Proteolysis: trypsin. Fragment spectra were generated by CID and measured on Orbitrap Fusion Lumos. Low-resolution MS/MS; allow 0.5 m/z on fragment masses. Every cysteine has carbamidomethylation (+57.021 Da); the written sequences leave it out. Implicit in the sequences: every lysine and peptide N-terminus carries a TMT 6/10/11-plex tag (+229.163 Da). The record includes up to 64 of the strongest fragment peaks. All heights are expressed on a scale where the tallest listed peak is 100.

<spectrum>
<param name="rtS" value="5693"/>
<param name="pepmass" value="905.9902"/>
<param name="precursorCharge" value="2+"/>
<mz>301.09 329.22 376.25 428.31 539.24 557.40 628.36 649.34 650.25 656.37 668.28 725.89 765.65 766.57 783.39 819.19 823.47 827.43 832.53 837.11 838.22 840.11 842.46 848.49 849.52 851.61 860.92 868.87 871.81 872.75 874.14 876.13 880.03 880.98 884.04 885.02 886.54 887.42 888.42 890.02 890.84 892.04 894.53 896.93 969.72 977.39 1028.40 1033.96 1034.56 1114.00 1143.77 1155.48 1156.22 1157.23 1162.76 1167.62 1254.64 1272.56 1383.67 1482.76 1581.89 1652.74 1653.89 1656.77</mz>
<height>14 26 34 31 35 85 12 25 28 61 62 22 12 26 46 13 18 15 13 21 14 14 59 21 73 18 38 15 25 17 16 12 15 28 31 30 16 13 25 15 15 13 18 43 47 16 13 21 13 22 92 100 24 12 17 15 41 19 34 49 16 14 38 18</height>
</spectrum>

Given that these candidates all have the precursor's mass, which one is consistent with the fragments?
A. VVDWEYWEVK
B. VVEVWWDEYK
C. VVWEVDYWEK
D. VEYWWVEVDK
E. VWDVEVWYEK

The answer is B. Matched b and y fragment ions: 5 for A, 17 for B, 7 for C, 3 for D and 5 for E.

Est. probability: 99%
Peak annotations: 1155.48 is y6, 557.40 is b3, 668.28 is y3, 656.37 is b4, 842.46 is b5, 1482.76 is y9, 783.39 is y4, 896.93 is p-H2O(2+), 1254.64 is y7, 539.24 is y2, 1383.67 is y8, 376.25 is y1, 428.31 is b2, 329.22 is b1, 1272.56 is b8, 301.09 is a1, 628.36 is a4